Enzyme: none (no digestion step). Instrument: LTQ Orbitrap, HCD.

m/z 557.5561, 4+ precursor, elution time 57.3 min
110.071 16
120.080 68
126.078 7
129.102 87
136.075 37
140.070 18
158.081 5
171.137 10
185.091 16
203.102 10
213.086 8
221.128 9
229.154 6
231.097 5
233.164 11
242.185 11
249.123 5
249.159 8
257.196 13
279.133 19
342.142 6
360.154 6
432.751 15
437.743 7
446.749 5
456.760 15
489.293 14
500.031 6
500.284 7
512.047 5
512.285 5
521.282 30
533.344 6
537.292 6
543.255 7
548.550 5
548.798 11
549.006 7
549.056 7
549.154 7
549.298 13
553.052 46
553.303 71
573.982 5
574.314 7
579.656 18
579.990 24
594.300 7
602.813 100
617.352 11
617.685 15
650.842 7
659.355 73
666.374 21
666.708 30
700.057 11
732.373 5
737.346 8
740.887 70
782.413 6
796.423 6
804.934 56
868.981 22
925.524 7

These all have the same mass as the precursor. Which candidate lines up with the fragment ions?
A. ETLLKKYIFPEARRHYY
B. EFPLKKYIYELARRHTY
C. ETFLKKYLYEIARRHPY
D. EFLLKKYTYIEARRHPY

Candidate C.

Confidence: almost certain
What each peak is: imm. H = 110.07; imm. F = 120.08; imm. Y = 136.08; a2 = 203.10; b2-H2O = 213.09; int. TF-CO = 221.13; b2 = 231.10; int. LK = 242.19; int. TF = 249.12; int. KK = 257.20; y2 = 279.13; b3-H2O = 360.15; b7-H2O^2+ = 446.75; y7^2+ = 456.76; y15^4+ = 500.03; y15^4+ iso1 = 500.28; y8^2+ = 521.28; int. LKKY = 533.34; precursor-H2O^4+ = 553.05; precursor-NH3^4+ = 553.30; y13^3+ = 579.66; y13^3+ iso1 = 579.99; y9-NH3^2+ = 594.30; y9^2+ = 602.81; y14^3+ = 617.35; y14^3+ iso1 = 617.69; y10-NH3^2+ = 650.84; y10^2+ = 659.36; y15^3+ = 666.37; y15^3+ iso1 = 666.71; y16^3+ = 700.06; y11-NH3^2+ = 732.37; y11^2+ = 740.89; y12-NH3^2+ = 796.42; y12^2+ = 804.93; y13^2+ = 868.98; y14^2+ = 925.52